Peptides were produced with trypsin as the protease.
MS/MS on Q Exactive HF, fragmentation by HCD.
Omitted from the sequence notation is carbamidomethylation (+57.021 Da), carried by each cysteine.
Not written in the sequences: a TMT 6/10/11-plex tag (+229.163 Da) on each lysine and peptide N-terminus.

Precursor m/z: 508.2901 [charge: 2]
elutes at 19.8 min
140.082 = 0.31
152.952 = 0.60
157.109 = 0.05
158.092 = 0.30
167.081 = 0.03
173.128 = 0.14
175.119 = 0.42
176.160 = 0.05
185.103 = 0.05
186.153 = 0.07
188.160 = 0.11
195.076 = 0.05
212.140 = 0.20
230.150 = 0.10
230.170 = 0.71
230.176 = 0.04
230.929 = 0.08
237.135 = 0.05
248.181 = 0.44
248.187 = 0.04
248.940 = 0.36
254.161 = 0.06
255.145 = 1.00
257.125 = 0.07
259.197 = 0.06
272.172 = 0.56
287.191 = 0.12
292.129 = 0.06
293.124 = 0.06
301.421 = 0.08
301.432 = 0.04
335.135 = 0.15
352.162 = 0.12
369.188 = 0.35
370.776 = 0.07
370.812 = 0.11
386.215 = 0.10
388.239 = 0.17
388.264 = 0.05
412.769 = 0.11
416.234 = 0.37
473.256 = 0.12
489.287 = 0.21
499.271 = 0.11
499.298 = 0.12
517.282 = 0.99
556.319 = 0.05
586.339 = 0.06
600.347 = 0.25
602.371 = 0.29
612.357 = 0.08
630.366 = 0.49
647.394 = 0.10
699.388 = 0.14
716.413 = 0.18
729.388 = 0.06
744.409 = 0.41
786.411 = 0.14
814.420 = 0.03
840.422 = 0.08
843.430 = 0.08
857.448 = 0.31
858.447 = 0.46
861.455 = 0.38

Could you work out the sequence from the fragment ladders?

The precursor at m/z 508.2901 with charge 2+ has a neutral mass of 1014.566 Da.

y series, read from the C-terminus, beginning at water plus a proton (19.018):
y1 175.119: +156.101 = R
y2 272.172: +97.053 = P
y3 386.215: +114.043 = N
y4 499.298: +113.083 = L/I
y5 600.347: +101.049 = T
y6 729.388: +129.041 = E
From the final y ion to the whole peptide (MH+): 286.18 = G with the terminal +229.16

b series from the N-terminal end, starting value H+ (1.007):
b1 287.191: +286.184 = G with the terminal +229.16
b2 416.234: +129.043 = E
b3 517.282: +101.048 = T
b4 630.366: +113.084 = L/I
b5 744.409: +114.043 = N
How far from the last b ion to MH+ minus water? 253.15 = maybe P + R; order not shown

It matches GETLNPR, which is 1014.566 Da by calculation. The ladders do not distinguish L from I.

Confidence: very high, 99%
Assigned peaks:
mz,ion
157.109,y1-H2O
158.092,y1-NH3
175.119,y1
230.170,intact tag
254.161,y2-H2O
255.145,y2-NH3
259.197,a1
272.172,y2
287.191,b1
369.188,y3-NH3
386.215,y3
388.239,a2
416.234,b2
489.287,a3
499.271,b3-H2O
499.298,y4
517.282,b3
600.347,y5
602.371,a4
612.357,b4-H2O
630.366,b4
716.413,a5
729.388,y6
744.409,b5